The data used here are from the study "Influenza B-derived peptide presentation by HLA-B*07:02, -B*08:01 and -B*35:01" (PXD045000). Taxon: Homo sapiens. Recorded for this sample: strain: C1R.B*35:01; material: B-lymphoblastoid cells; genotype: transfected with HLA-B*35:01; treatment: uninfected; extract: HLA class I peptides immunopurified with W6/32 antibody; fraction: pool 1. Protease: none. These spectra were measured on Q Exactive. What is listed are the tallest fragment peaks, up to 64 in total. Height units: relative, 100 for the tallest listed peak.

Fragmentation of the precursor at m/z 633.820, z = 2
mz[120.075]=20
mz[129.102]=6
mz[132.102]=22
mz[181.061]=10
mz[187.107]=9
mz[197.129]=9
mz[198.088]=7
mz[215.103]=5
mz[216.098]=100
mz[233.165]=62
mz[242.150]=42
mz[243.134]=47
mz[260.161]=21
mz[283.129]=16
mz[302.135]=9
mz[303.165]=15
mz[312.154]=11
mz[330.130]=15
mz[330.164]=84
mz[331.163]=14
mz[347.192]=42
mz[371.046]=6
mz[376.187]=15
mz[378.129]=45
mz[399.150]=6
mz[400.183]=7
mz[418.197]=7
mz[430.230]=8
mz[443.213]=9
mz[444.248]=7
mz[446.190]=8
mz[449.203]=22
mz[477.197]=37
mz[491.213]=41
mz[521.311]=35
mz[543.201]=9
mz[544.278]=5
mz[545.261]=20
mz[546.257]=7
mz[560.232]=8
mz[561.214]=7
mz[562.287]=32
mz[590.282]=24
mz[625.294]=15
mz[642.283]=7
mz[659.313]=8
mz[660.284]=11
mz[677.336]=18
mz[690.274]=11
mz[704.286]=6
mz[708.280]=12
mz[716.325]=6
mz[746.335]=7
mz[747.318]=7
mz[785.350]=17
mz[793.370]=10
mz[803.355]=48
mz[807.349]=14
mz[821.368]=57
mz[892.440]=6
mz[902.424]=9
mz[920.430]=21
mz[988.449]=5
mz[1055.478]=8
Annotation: 132.102 = y1 +L, 260.161 = y2 +Q, 347.192 = y3 +S, 376.187 = b3 +IFD, 491.213 = b4 +D, 590.282 = b5 +V, 821.368 = b8 +SSG, 920.430 = b9 +V, 242.150 = y2-H2O, 243.134 = y2-NH3, 330.164 = y3-NH3, 988.449 = y10-H2O, 746.335 = b7-H2O, 803.355 = b8-H2O, 902.424 = b9-H2O, 233.165 = a2, 562.287 = a5, 793.370 = a8, 892.440 = a9, 187.107 = VS internal, 198.088 = SQ-H2O internal, 215.103 = DV internal, 216.098 = SQ internal, 302.135 = DVS internal, 330.130 = DDV internal, 331.163 = VSSG internal, 378.129 = FDD internal, 477.197 = FDDV internal
Interpretation: IFDDVSSGVSQL - 99%
Formula: C55H87N13O21; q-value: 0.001; Order not shown by the fragments: I1-D3, S6-G8